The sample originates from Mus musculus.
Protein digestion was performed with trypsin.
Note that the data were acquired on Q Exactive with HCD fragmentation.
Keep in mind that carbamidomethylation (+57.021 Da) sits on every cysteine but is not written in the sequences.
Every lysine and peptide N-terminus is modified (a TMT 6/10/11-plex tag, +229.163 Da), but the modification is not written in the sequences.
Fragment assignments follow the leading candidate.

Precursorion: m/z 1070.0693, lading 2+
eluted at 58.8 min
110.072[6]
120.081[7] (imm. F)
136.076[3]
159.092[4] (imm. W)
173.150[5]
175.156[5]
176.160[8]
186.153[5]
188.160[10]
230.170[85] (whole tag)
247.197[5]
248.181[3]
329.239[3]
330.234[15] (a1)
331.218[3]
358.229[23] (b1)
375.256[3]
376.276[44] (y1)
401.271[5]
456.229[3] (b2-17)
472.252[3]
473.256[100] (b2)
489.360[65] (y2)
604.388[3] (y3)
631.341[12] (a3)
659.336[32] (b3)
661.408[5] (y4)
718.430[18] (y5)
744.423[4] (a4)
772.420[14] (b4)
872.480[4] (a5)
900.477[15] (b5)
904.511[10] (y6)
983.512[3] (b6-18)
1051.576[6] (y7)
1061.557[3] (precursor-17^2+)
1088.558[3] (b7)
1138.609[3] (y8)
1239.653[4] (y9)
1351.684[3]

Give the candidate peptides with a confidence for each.
1) QDWLQTSFWGGDLK [99%]